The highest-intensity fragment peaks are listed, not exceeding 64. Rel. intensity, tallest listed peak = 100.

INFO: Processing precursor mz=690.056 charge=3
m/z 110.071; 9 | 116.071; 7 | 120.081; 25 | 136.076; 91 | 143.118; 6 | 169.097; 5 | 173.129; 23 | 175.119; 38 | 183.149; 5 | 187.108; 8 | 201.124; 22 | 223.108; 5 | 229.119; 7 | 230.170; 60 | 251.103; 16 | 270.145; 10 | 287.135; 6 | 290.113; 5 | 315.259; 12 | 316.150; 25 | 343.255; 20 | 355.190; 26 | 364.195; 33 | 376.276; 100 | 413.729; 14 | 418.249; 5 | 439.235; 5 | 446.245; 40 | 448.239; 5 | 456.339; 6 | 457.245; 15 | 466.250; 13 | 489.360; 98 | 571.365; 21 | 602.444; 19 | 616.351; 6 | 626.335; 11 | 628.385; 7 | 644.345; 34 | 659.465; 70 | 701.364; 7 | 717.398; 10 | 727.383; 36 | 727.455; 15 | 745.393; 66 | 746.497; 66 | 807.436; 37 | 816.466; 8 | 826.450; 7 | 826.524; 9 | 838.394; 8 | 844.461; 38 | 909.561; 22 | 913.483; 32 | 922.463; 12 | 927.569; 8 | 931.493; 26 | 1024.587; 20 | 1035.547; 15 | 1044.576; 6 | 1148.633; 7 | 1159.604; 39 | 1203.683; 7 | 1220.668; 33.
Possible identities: {"[TMT6plex]-SEPTTVSLDYSGLLK[TMT6plex]": "99%"}
Elemental formula: C87[13C]8H156N18[15N]2O30
Calculated mass: 2067.1505 Da
Share of listed intensity explained: 70%
Backbone bonds with an ion: 12 of 14
Precursor neutral mass: 2067.146 Da
Order taken from the database: S1-E2, P3-T4
Peak assignments: y1 = 376.28, y2 = 489.36, Y immonium = 136.08, y4 = 659.47, b5 = 745.39, y5 = 746.50, intact tag = 230.17, b2 = 446.25, b9 = 1159.60, b6 = 844.46, b5-18 = 727.38, b4 = 644.35, b7-18 = 913.48, b7 = 931.49, int. SLD = 316.15, int. TV-28 = 173.13, int. TV = 201.12, y6 = 909.56, y7 = 1024.59, y3 = 602.44, int. YS = 251.10, b4-18 = 626.34, a5 = 717.40, int. VS = 187.11, a6 = 816.47, int. LD = 229.12, b6-18 = 826.45, b8 = 1044.58, a4 = 616.35, a2 = 418.25, int. VS-18 = 169.10, int. YS-28 = 223.11

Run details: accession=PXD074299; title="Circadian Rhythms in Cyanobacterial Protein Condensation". The origin of the sample is Synechococcus elongatus PCC 7942 = FACHB-805. The study asks how the circadian clock controls glycogen metabolism in the cyanobacterium Synechococcus elongatus PCC 7942, focusing on rhythmic condensation of glycogen synthase GlgA. Cells collected at dawn and dusk were separated into insoluble pellet and soluble supernatant fractions, and their proteomes were compared by TMT-labelled quantitative proteomics. Experimental condition: strain: PCC 7942; time: dawn; extract: soluble supernatant fraction. enzyme=trypsin. MS/MS on Orbitrap Fusion Lumos, fragmentation by HCD.